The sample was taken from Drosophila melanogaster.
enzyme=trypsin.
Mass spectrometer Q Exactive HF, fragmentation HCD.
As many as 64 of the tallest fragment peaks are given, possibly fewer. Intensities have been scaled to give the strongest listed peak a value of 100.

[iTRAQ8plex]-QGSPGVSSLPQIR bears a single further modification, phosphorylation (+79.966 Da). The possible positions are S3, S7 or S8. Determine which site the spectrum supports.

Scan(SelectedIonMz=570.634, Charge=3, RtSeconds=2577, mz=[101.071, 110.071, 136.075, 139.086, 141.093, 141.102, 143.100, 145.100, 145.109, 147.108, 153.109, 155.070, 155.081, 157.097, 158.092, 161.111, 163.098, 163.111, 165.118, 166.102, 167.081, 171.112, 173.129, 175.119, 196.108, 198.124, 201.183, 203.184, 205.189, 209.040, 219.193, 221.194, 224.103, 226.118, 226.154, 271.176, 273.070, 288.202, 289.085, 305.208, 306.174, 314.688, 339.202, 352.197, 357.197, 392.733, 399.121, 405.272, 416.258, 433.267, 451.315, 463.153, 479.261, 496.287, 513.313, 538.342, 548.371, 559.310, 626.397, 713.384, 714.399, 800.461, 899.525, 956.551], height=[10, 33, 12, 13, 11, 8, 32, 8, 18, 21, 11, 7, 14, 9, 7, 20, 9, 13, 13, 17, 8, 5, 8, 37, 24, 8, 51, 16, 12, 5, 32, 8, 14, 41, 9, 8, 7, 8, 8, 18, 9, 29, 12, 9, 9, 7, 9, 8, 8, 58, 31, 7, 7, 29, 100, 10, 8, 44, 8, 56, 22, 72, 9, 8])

ion(s): y(7) at 800.461, y(8) at 899.525 and y(9) at 956.551 | fits: S3 | does not fit: S7. A fit to y(7) at 800.461, y(8) at 899.525 and y(9) at 956.551 is obtained with S3 and not with S8. The site of modification is S3; the peptide is [iTRAQ8plex]-QGS[Phospho]PGVSSLPQIR.

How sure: firm
Identified fragments:
| m/z | ion |
|---|---|
| 101.071 | imm Q |
| 158.092 | y(1)-NH3 |
| 175.119 | y(1) |
| 271.176 | y(2)-NH3 |
| 288.202 | y(2) |
| 339.202 | int. LPQ |
| 405.272 | a(1) |
| 416.258 | y(3) |
| 433.267 | b(1) |
| 496.287 | y(4)-NH3 |
| 513.313 | y(4) |
| 559.310 | b(3)-H3PO4 |
| 626.397 | y(5) |
| 713.384 | b(5)-H3PO4 |
| 800.461 | y(7) |
| 899.525 | y(8) |
| 956.551 | y(9) |